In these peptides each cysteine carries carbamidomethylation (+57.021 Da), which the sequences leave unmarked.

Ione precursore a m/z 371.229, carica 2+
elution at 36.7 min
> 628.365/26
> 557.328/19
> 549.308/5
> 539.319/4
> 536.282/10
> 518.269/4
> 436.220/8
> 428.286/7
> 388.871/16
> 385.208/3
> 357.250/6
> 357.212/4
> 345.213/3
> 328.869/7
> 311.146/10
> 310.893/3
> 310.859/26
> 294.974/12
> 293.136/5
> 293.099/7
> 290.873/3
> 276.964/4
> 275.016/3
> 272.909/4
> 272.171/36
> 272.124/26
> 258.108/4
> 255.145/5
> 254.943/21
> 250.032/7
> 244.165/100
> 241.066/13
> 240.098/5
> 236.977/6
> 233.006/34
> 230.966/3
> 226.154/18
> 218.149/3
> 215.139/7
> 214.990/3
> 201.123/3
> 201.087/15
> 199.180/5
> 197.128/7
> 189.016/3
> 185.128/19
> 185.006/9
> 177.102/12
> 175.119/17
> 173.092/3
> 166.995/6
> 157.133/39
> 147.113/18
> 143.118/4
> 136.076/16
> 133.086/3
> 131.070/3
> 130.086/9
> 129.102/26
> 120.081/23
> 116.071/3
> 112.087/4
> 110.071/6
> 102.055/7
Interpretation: LAEALPK (prob. 99%)
Modifications: none | Elemental formula: C34H60N8O10 | Calculated mass: 740.4432 Da | Matched intensity: 44% | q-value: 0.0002 | Protein match: Transcription factor BTF3 (BTF3, P20290) | Residues: 165-171 | Stretches of unproven order: none
Fragment assignments:
> 628.365/26 (y6+)
> 557.328/19 (y5+)
> 549.308/5 (unassigned)
> 539.319/4 (y5-H2O+)
> 536.282/10 (unassigned)
> 518.269/4 (unassigned)
> 436.220/8 (unassigned)
> 428.286/7 (y4+)
> 388.871/16 (unassigned)
> 385.208/3 (b4+)
> 357.250/6 (y3+)
> 357.212/4 (a4+)
> 345.213/3 (unassigned)
> 328.869/7 (unassigned)
> 311.146/10 (unassigned)
> 310.893/3 (unassigned)
> 310.859/26 (unassigned)
> 294.974/12 (unassigned)
> 293.136/5 (unassigned)
> 293.099/7 (unassigned)
> 290.873/3 (unassigned)
> 276.964/4 (unassigned)
> 275.016/3 (unassigned)
> 272.909/4 (unassigned)
> 272.171/36 (unassigned)
> 272.124/26 (int(AEA))
> 258.108/4 (unassigned)
> 255.145/5 (unassigned)
> 254.943/21 (unassigned)
> 250.032/7 (unassigned)
> 244.165/100 (y2+)
> 241.066/13 (unassigned)
> 240.098/5 (unassigned)
> 236.977/6 (unassigned)
> 233.006/34 (unassigned)
> 230.966/3 (unassigned)
> 226.154/18 (y2-H2O+)
> 218.149/3 (unassigned)
> 215.139/7 (unassigned)
> 214.990/3 (unassigned)
> 201.123/3 (unassigned)
> 201.087/15 (unassigned)
> 199.180/5 (unassigned)
> 197.128/7 (unassigned)
> 189.016/3 (unassigned)
> 185.128/19 (b2+)
> 185.006/9 (unassigned)
> 177.102/12 (unassigned)
> 175.119/17 (unassigned)
> 173.092/3 (unassigned)
> 166.995/6 (unassigned)
> 157.133/39 (a2+)
> 147.113/18 (y1+)
> 143.118/4 (unassigned)
> 136.076/16 (unassigned)
> 133.086/3 (unassigned)
> 131.070/3 (unassigned)
> 130.086/9 (y1-NH3+)
> 129.102/26 (y1-H2O+)
> 120.081/23 (unassigned)
> 116.071/3 (unassigned)
> 112.087/4 (unassigned)
> 110.071/6 (unassigned)
> 102.055/7 (imm(E))

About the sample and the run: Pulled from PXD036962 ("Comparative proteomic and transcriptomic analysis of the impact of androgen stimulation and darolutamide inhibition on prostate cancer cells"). Sample origin: Homo sapiens. The sample: strain: VCaP; material: prostate cancer cell line. Proteins were subjected to digestion with trypsin. The peptide ions were fragmented by HCD; the mass spectrometer was Q Exactive Plus.